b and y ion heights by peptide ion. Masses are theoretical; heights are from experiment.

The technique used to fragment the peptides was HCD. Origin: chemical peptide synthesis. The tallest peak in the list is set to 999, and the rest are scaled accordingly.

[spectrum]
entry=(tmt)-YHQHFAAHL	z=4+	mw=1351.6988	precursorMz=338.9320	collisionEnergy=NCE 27
# Product m/z, Abund, Annotation
132.102, 270, y1
265.650, 80, b2(2+)
265.808, 130, b4(3+)
269.161, 549, y2
279.655, 120, y5(2+)
314.831, 50, b5(3+)
320.831, 30, y8(3+)
329.679, 210, b3(2+)
340.198, 260, y3
348.185, 30, y6(2+)
393.234, 500, b1
398.209, 999, b4(2+)
411.235, 519, y4
471.743, 629, b5(2+)
480.744, 30, y8(2+)
507.261, 899, b6(2+)
530.292, 559, b2
542.780, 440, b7(2+)
558.303, 160, y5
658.351, 779, b3
795.410, 50, b4

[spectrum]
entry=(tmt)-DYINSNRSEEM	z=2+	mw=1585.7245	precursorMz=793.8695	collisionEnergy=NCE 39
# Product m/z, Abund, Annotation
150.058, 120, y1
279.101, 70, y2
345.197, 999, b1
508.260, 599, b2
546.785, 50, b7(2+)
621.345, 320, b3
651.277, 30, y5
654.823, 30, b9(2+)
719.344, 20, b10(2+)
735.387, 210, b4
765.320, 30, y6
822.419, 60, b5
852.352, 30, y7
936.462, 70, b6
966.395, 50, y8
1079.479, 40, y9
1242.542, 110, y10

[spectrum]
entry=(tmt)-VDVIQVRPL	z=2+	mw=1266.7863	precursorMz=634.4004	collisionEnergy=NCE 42
# Product m/z, Abund, Annotation
229.155, 609, y2
329.239, 220, b1
385.256, 100, y3
444.266, 999, b2
484.324, 80, y4
520.327, 310, b7(2+)
543.334, 959, b3
568.853, 20, b8(2+)
612.383, 100, y5
656.418, 689, b4
725.467, 100, y6
784.477, 569, b5
824.535, 579, y7
883.545, 150, b6
939.562, 280, y8
1039.646, 50, b7

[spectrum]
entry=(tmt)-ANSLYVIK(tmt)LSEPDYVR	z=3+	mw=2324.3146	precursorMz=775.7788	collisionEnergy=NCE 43
# Product m/z, Abund, Annotation
175.119, 849, y1
274.187, 100, y2
301.207, 340, b1
415.250, 240, b2
437.251, 999, y3
502.282, 460, b3
552.278, 20, y4
615.366, 480, b4
649.330, 480, y5
668.377, 20, y9(2+)
674.424, 170, b8(2+)
724.919, 30, y10(2+)
730.966, 40, b9(2+)
774.482, 60, b10(2+)
778.430, 450, b5
839.003, 70, b11(2+)
865.405, 100, y7
877.498, 230, b6
945.043, 70, b13(2+)
978.489, 100, y8
990.582, 90, b7
1335.747, 20, y9
1448.831, 10, y10

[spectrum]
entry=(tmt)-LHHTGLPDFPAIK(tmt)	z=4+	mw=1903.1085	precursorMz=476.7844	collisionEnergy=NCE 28
# Product m/z, Abund, Annotation
245.184, 30, y2(2+)
309.190, 20, b3(2+)
329.228, 410, y4(2+)
343.254, 10, b1
359.714, 30, b4(2+)
376.276, 529, y1
388.224, 80, b5(2+)
402.763, 20, y5(2+)
444.766, 300, b6(2+)
480.313, 30, b2
489.360, 609, y2
493.293, 30, b7(2+)
550.806, 999, b8(2+)
560.397, 400, y3
617.372, 40, b3
624.340, 759, b9(2+)
657.450, 150, y4
672.867, 40, b10(2+)
708.385, 130, b11(2+)
718.420, 20, b4
775.441, 20, b5
888.525, 120, b6